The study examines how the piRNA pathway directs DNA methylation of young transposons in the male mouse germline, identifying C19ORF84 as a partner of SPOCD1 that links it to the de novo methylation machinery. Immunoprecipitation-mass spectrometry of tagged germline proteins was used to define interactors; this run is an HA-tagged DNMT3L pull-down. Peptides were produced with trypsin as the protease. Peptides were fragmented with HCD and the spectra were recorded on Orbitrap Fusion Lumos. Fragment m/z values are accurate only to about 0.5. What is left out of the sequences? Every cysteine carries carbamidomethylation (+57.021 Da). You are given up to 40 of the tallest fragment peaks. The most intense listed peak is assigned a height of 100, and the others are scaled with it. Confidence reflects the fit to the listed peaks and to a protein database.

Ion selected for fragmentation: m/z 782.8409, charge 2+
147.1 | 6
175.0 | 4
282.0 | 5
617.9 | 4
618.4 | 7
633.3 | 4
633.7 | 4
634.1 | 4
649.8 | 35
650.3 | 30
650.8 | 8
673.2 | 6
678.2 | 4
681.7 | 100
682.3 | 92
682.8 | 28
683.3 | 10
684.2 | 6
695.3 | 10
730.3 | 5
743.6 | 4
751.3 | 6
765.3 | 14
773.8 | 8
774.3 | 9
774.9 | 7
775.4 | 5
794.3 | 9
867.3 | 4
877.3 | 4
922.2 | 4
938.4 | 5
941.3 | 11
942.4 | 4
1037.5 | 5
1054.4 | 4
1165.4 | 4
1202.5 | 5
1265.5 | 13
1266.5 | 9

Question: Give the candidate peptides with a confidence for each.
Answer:
1) DSPPNLM[Oxidation]VSGNM[Oxidation]DR 99%

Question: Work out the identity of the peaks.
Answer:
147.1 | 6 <none>
175.0 | 4 <none>
282.0 | 5 <b3-H2O>
617.9 | 4 <none>
618.4 | 7 <none>
633.3 | 4 <y11²⁺>
633.7 | 4 <none>
634.1 | 4 <none>
649.8 | 35 <none>
650.3 | 30 <none>
650.8 | 8 <none>
673.2 | 6 <none>
678.2 | 4 <y6-NH3>
681.7 | 100 <y12²⁺>
682.3 | 92 <none>
682.8 | 28 <none>
683.3 | 10 <none>
684.2 | 6 <none>
695.3 | 10 <y6>
730.3 | 5 <none>
743.6 | 4 <none>
751.3 | 6 <none>
765.3 | 14 <none>
773.8 | 8 <prec-H2O²⁺>
774.3 | 9 <none>
774.9 | 7 <none>
775.4 | 5 <none>
794.3 | 9 <y7>
867.3 | 4 <none>
877.3 | 4 <none>
922.2 | 4 <none>
938.4 | 5 <none>
941.3 | 11 <y8>
942.4 | 4 <y8 M+1>
1037.5 | 5 <y9-NH3>
1054.4 | 4 <y9>
1165.4 | 4 <none>
1202.5 | 5 <none>
1265.5 | 13 <y11>
1266.5 | 9 <y11 M+1>